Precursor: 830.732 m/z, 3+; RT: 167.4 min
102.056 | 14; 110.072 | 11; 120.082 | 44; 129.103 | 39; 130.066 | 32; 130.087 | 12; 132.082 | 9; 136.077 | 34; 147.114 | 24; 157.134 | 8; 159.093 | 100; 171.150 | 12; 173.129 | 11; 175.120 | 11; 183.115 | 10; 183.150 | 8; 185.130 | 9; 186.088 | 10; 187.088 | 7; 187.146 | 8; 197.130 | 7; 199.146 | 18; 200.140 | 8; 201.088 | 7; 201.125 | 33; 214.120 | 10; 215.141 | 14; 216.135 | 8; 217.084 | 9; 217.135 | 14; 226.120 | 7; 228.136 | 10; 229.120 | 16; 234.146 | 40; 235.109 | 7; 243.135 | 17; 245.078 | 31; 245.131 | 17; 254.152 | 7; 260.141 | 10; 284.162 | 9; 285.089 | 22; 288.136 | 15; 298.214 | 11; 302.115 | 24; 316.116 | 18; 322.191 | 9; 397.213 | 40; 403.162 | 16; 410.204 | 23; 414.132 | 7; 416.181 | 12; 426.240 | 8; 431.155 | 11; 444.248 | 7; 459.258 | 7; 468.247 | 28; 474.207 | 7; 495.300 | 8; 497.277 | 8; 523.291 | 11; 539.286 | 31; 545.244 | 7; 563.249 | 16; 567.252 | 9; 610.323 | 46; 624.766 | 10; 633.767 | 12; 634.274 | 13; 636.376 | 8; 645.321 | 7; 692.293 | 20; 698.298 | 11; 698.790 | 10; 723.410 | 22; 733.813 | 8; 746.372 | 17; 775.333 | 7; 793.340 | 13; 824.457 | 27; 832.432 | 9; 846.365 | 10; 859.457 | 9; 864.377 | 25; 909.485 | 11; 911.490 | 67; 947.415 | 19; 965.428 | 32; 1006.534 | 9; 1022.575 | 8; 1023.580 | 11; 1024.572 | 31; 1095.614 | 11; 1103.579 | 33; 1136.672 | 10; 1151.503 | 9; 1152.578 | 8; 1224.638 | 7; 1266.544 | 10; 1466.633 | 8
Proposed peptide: N(deam)GDKFETATWDEALSTIAAAYSK
Certainty: almost certain
Modified residues: deamidation on N1
Elemental formula: C110H164N26O40
Calculated mass: 2489.1598 Da
Bonds covered: 19 of 22
Protein: NADH-ubiquinone oxidoreductase 78 kDa subunit, mitochondrial (CAALFM_CR10140WA, A0A1D8PU51)
Residues: 305-327
Neutral mass: 2489.174 Da
Residues whose order the peaks leave open: N1-K4
Assignments: 147.114: y_1+, 234.146: y_2+, 397.213: y_3+, 468.247: y_4+, 539.286: y_5+, 610.323: y_6+, 723.410: y_7+, 824.457: y_8+, 911.490: y_9+, 1024.572: y_10+, 1095.614: y_11+, 416.181: b_4+, 563.249: b_5+, 692.293: b_6+, 793.340: b_7+, 864.377: b_8+, 965.428: b_9+, 1151.503: b_10+, 1266.544: b_11+, 633.767: b_11++, 698.298: b_12++, 1466.633: b_13+, 733.813: b_13++, 129.103: y_1-H2O+, 130.087: y_1-NH3+, 216.135: y_2-H2O+, 545.244: b_5-H2O+, 775.333: b_7-H2O+, 846.365: b_8-H2O+, 947.415: b_9-H2O+, 474.207: b_9-H2O++, 567.252: b_10-H2O++, 624.766: b_11-H2O++, 157.134: internal-AL-CO, 173.129: internal-LS-CO, 183.115: internal-LS-H2O, 185.130: internal-AL, 187.146: internal-TI-CO, 197.130: internal-TI-H2O, 201.088: internal-EA, 201.125: internal-LS, 214.120: internal-AAA, 215.141: internal-TI, 217.084: internal-DE-CO, 235.109: internal-AY, 245.078: internal-DE, 260.141: internal-TW-CO, 288.136: internal-TW, 302.115: internal-WD, 316.116: internal-DEA, 403.162: internal-TWD, 102.056: E immonium, 120.082: F immonium, 136.077: Y immonium, 159.093: W immonium, 634.274: b_11++ iso1

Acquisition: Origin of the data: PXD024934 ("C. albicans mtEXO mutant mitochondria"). Origin (species): Candida albicans. The digestion used trypsin. Peptides were fragmented with HCD and the spectra were recorded on LTQ Orbitrap Elite.